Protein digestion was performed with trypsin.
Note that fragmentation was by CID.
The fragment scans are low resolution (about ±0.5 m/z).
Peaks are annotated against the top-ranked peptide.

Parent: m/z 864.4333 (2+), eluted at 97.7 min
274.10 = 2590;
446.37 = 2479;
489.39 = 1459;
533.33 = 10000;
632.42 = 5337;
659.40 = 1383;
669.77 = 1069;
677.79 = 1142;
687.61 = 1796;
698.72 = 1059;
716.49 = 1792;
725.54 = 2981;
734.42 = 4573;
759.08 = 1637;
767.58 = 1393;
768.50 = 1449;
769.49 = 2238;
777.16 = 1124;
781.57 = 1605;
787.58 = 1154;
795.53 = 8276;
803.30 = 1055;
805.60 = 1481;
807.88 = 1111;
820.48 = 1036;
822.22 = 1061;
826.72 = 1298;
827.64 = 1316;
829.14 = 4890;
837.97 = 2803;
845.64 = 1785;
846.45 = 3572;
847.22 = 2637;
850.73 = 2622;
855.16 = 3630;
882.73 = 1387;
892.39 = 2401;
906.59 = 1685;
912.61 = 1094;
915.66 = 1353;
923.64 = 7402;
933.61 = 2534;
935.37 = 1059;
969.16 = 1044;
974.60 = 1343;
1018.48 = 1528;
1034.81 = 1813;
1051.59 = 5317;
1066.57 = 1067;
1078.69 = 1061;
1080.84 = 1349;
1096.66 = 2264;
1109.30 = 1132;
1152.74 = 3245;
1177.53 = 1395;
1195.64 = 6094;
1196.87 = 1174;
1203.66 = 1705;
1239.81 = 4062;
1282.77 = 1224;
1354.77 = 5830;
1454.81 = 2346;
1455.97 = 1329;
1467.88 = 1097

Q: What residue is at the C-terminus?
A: It is arginine (R).

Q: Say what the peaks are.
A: 533.33 is y5 | 795.53 is y7 | 923.64 is y8 | 1195.64 is b10 | 1354.77 is y12 | 632.42 is y6 | 1051.59 is y9 | 734.42 is y13^2 | 1239.81 is y11 | 855.16 is precursor-H2O^2 | 1152.74 is y10 | 933.61 is b8 | 446.37 is y4 | 1454.81 is b13 | 1096.66 is b9 | 906.59 is y8-NH3 | 805.60 is b7 | 489.39 is b4 | 659.40 is b6-H2O | 915.66 is b8-H2O | 1455.97 is b13 isotope | 1282.77 is b11 | 787.58 is b7-H2O | 1467.88 is y13 | 1078.69 is b9-H2O

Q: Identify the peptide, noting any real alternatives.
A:
1. LFIDSTQQYVSGDVR (99%)